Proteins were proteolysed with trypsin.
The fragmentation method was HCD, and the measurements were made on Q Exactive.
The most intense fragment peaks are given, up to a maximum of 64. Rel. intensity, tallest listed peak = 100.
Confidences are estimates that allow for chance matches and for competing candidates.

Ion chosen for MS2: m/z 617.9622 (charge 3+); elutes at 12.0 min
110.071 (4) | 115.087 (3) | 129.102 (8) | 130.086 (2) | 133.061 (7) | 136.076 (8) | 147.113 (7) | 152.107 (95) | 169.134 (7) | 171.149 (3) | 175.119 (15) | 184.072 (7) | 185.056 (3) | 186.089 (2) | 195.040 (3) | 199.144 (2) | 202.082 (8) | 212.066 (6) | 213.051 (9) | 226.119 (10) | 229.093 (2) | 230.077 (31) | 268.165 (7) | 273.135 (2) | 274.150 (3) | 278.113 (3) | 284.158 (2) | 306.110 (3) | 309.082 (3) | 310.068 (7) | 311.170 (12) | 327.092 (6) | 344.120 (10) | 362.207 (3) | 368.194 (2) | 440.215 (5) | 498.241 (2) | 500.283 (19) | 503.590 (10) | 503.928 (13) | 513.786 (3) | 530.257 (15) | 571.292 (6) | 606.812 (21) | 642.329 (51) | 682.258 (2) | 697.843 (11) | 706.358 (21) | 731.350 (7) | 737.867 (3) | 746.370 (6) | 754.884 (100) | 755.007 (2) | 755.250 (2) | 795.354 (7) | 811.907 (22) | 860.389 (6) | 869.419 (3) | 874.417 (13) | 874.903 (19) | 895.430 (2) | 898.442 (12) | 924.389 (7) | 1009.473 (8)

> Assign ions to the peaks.
  175.119 y1+
  500.283 y3+
  898.442 y6+
  571.292 y8++
  606.812 y9++
  642.329 y10++
  706.358 y11++
  754.884 y12++
  503.590 y12+++
  811.907 y13++
  869.419 y14++
  230.077 b2+
  344.120 b3+
  697.843 y11-NH3++
  746.370 y12-NH3++
  212.066 b2-H2O+
  213.051 b2-NH3+
  327.092 b3-NH3+
  202.082 a2+
  226.119 int PQ
  368.194 int PQAA
  503.928 y12+++ iso1

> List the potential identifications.
1. NDNPQAASRPWDK(+68.03)ER (almost certain, 99%)